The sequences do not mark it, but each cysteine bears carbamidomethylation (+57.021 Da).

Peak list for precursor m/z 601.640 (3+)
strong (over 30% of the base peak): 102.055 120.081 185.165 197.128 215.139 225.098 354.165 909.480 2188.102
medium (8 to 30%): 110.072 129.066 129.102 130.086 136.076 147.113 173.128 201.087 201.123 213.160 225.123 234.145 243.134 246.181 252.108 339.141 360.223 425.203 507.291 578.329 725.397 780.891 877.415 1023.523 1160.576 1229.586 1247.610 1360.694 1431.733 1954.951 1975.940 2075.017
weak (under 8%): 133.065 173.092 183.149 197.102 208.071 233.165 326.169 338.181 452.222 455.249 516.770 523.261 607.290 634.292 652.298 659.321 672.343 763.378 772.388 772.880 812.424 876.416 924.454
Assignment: EIEAISHNPSFAFNVK, 0.99
Mods: none; Molecular formula: C82H123N21O25; Monoisotopic mass: 1801.8999 Da; Explained intensity: 69%; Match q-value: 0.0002; Source protein: Uncharacterized protein col6a3 isoform X1 (col6a3, A0AC58GGD6); Observed mass: 1801.898 Da; Order not shown by the fragments: E1-I2
Fragment assignments: 215.139 (a2); 909.480 (y8); 120.081 (imm(F)); 102.055 (a1); 354.165 (b3-H2O); 225.098 (int. SH); 147.113 (y1); 225.123 (b2-H2O); 129.102 (y1-H2O); 725.397 (y6); 1247.610 (y11); 110.072 (imm(H)); 339.141 (int. SHN); 1023.523 (y9); 1431.733 (y13); 252.108 (int. HN); 507.291 (y4); 243.134 (b2); 780.891 (y14 2+); 1160.576 (y10); 425.203 (b4-H2O); 578.329 (y5); 201.087 (int. EA); 130.086 (y1-NH3); 1360.694 (y12); 201.123 (int. IS); 246.181 (y2); 877.415 (b8-NH3); 173.128 (int. IS-CO); 1229.586 (y11-H2O); 360.223 (y3); 876.416 (b8-H2O); 812.424 (y7); 452.222 (int. ISHN); 173.092 (int. EA-CO); 338.181 (int. ISH); 455.249 (y8 2+); 672.343 (y12-NH3 2+); 772.388 (y14-NH3 2+); 197.102 (int. SH-CO)

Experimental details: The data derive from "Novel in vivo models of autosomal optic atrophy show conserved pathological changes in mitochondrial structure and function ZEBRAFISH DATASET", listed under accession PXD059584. Material from Danio rerio was analysed. Recorded for this sample: material: larval heads. The sample was digested using trypsin. What were the spectra measured on? Q Exactive. Processing: isotope clusters collapsed and converted to charge 1; other peaks left as measured.